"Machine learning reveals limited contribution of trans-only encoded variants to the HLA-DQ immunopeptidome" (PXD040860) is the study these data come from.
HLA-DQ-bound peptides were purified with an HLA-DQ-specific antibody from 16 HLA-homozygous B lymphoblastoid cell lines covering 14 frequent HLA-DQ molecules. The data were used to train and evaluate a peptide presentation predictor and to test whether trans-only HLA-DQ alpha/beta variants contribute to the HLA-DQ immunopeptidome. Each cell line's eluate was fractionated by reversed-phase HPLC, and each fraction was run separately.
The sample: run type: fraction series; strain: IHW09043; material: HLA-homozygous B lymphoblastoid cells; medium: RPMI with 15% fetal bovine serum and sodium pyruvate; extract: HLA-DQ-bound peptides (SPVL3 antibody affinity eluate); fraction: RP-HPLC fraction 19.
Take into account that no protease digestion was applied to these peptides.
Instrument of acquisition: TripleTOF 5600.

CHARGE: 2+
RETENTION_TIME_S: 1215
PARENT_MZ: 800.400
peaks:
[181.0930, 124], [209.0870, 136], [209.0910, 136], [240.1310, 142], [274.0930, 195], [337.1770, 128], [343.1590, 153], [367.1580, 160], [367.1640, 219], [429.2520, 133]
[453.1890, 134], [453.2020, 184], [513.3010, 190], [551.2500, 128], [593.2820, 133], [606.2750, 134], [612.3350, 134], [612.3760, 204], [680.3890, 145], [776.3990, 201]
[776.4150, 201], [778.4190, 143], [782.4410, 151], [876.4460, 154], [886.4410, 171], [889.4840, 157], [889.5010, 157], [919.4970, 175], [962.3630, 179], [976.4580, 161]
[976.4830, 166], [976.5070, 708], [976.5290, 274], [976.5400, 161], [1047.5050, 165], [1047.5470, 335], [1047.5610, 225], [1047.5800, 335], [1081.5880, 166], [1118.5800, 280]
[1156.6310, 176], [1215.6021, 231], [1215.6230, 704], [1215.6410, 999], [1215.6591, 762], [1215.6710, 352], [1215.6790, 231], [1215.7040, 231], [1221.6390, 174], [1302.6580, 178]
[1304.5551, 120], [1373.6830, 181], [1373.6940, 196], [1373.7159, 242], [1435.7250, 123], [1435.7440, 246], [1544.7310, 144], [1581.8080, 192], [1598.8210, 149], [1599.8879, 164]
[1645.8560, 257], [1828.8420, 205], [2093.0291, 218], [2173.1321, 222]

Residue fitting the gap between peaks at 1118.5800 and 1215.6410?
The residue matching the gap of 97.0610 is proline (P), residue mass 97.0528.

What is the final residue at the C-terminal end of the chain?
The residue is glutamine (Q).

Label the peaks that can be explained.
1215.64 y12; 976.51 y9; 1047.55 y10; 1118.58 y11; 367.16 b4-H2O; 776.40 y7; 1373.69 y14; 1302.66 y13; 889.48 y8; 209.09 b2-H2O; 1435.73 b15-H2O

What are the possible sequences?
EPASPAASISRLSGEQ - secure

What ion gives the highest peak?
The annotation at m/z 1215.6410 is y12, which stands for the last 12 residues (PAASISRLSGEQ), charge 1+.

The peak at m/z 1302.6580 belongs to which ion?
Ion y13 is the peak at m/z 1302.6580: the last 13 residues (SPAASISRLSGEQ), charge 1+.